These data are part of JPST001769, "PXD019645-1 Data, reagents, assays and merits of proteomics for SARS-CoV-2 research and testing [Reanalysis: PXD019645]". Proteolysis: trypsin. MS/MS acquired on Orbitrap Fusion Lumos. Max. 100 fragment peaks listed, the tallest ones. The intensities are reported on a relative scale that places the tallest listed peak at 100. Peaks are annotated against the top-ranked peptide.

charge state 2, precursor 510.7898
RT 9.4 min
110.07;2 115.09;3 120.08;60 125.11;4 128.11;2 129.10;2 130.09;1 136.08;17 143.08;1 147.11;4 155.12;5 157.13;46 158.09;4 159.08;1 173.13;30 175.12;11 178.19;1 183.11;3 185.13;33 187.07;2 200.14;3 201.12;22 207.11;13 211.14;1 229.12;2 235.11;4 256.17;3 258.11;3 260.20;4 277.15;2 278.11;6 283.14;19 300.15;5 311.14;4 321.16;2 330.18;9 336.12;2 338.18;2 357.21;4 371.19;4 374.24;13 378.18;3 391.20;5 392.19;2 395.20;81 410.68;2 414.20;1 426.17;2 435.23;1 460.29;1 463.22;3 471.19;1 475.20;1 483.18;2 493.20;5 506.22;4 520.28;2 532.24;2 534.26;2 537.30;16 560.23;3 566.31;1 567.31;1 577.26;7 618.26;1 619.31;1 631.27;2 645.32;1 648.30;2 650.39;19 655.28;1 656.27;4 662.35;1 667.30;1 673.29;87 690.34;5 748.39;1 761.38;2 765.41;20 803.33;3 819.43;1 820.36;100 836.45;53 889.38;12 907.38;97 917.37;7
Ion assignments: {"147.11": "y1", "260.20": "y2", "374.24": "y3", "537.30": "y4", "650.39": "y5", "765.41": "y6", "836.45": "y7", "185.13": "b2", "256.17": "b3", "371.19": "b4", "761.38": "b7", "129.10": "y1-H2O", "130.09": "y1-NH3", "357.21": "y3-NH3", "520.28": "y4-NH3", "748.39": "y6-NH3", "819.43": "y7-NH3", "157.13": "a2", "258.11": "int. AAD", "300.15": "int. ADL", "391.20": "int. LYN", "463.22": "int. ADLY", "136.08": "Y immonium"}
Best match: LAADLYNIK
Match confidence: 0.99
PTMs: none; Monoisotopic mass: 1019.5651 Da; Matched intensity: 28%; Bonds covered: 7 of 8; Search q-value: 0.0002